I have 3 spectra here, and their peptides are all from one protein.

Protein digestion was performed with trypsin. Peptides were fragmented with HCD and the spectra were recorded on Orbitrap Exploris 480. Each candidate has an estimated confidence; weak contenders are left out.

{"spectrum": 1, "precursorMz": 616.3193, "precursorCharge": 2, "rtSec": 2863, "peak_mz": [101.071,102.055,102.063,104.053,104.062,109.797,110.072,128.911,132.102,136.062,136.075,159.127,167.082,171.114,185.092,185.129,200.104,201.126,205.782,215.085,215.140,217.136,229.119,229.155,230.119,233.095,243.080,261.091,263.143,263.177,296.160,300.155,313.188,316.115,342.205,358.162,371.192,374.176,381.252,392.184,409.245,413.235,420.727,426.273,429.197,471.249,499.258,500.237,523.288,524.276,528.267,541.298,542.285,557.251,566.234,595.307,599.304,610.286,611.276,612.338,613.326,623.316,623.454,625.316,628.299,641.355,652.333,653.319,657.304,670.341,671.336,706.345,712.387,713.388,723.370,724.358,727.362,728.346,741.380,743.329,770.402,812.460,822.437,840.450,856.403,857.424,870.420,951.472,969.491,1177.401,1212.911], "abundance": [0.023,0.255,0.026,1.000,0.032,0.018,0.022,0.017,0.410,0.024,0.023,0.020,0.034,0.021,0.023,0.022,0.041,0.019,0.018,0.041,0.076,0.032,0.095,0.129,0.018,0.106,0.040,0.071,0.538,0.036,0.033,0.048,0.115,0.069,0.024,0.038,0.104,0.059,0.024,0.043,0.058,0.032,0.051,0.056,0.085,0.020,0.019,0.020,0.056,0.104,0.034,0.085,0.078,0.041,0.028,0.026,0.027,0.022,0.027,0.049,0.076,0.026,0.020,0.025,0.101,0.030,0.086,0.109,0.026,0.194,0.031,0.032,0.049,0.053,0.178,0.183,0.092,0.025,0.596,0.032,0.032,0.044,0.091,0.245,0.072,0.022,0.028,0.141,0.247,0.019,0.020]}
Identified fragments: y1 132.102; y2 263.143; y3 392.184; b2 200.104; b3 313.188; b4 426.273; b5 541.298; b6 670.341; b7 741.380; b8 840.450; b9 969.491; y3-H2O 374.176; b3-NH3 296.160; b4-NH3 409.245; b5-H2O 523.288; b5-NH3 524.276; b6-H2O 652.333; b6-NH3 653.319; b7-H2O 723.370; b7-NH3 724.358; b8-H2O 822.437; b9-H2O 951.472; a1 101.071; a7 713.388; AV internal 171.114; AL internal 185.129; LD-CO internal 201.126; LD internal 229.119; EM-CO internal 233.095; EM-H2O internal 243.080; EM internal 261.091; EAV internal 300.155; DEA internal 316.115; LLD internal 342.205; LDE internal 358.162; LDEA internal 429.197; LLDE internal 471.249; immonium E 102.055; immonium M 104.053
Suggested sequence: QALLDEAVEML (secure)

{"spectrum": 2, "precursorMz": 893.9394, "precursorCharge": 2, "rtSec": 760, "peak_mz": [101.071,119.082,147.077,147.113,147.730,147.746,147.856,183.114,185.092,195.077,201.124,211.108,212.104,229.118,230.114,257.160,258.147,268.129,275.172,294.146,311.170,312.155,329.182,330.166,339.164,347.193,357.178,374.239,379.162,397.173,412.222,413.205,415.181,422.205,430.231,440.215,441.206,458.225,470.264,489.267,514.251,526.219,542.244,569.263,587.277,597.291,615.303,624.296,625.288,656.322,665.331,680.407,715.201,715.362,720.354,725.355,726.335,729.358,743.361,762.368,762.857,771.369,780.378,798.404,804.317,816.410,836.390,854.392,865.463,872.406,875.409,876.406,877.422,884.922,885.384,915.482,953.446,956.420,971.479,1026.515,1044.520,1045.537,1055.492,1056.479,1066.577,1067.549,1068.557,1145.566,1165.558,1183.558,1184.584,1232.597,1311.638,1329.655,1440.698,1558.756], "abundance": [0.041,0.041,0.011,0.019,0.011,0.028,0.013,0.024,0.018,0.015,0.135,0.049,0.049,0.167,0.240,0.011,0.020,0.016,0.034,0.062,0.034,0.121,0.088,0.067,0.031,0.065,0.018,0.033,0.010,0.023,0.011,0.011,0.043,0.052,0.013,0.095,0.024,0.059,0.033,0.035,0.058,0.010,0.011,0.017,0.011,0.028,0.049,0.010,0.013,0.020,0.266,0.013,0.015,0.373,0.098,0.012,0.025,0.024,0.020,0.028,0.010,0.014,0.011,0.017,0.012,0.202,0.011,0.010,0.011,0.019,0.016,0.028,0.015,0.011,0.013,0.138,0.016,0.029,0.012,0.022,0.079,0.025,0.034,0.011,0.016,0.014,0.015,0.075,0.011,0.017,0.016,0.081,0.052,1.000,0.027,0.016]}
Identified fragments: y1 147.113; y2 275.172; y3 374.239; y4 489.267; y6 715.362; y7 816.410; y8 915.482; y9 1044.520; y10 1145.566; y11 1232.597; y12 1329.655; y12++ 665.331; y13++ 729.358; y14 1558.756; b2 229.118; b3 330.166; b4 458.225; b7 743.361; b8 872.406; b9 971.479; y2-H2O 257.160; y2-NH3 258.147; y7-H2O 798.404; y9-H2O 1026.515; y9-NH3++ 514.251; y12-H2O 1311.638; y12-H2O++ 656.322; y13-NH3 1440.698; y13-H2O++ 720.354; y14-NH3++ 771.369; b2-H2O 211.108; b3-H2O 312.155; b4-H2O 440.215; b6-H2O 624.296; b6-NH3 625.288; b7-H2O 725.355; b7-NH3 726.335; b8-H2O 854.392; b10-NH3 1055.492; a2 201.124; a4 430.231; PS internal 185.092; TQ-H2O internal 212.104; TQ internal 230.114; VTQ-H2O internal 311.170; VTQ internal 329.182; PSTE internal 415.181; PSTEVT internal 615.303; immonium Q 101.071
Suggested sequence: EVTQPSTEVTPEDVQK (secure)

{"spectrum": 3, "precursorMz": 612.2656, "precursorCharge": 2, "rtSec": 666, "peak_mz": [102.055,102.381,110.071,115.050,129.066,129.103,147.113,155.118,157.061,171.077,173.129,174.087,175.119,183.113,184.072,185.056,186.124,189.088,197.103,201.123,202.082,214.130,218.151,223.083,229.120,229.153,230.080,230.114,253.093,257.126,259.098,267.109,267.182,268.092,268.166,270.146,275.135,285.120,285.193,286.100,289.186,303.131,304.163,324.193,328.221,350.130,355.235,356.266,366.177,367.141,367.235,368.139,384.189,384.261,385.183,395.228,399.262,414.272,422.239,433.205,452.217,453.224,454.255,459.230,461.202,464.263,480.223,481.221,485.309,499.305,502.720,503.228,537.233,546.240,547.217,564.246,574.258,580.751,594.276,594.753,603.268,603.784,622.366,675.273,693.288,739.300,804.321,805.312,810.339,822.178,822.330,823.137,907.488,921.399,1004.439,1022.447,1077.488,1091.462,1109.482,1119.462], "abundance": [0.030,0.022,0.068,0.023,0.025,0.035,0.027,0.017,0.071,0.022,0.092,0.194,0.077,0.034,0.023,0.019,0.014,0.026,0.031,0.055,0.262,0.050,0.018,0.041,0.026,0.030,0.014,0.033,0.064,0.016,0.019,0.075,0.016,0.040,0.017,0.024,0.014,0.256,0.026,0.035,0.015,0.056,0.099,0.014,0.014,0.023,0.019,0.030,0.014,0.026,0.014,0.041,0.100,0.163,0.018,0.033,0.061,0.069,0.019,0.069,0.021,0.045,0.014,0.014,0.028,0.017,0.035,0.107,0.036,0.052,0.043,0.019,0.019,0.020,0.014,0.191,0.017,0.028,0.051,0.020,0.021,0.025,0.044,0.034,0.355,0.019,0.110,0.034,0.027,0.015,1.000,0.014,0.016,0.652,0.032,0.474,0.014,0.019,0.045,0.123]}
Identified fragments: y1 175.119; y2 304.163; y3 433.205; y4 564.246; y5 693.288; y6 822.330; y7 921.399; y7++ 461.202; y8 1022.447; y9 1109.482; b2 202.082; b3 303.131; y4-H2O 546.240; y4-NH3 547.217; y5-H2O 675.273; y6-H2O 804.321; y8-H2O 1004.439; y8-H2O++ 502.720; y9-H2O 1091.462; b2-H2O 184.072; b2-NH3 185.056; b3-H2O 285.120; b4-H2O 384.189; a2 174.087; a3 275.135; ST-H2O internal 171.077; TV-CO internal 173.129; TV-H2O internal 183.113; ST internal 189.088; TV internal 201.123; VE internal 229.120; immonium E 102.055
Suggested sequence: NSTVEEMEER (secure)

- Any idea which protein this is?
  Trigger factor (tig, A0A1M6IYP4, Desulfofundulus thermosubterraneus).

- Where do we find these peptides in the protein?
  QALLDEAVEML (61-71), EVTQPSTEVTPEDVQK (125-140), NSTVEEMEER (338-347).

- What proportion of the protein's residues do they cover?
  Covered: 37 of 438 residues = 8%.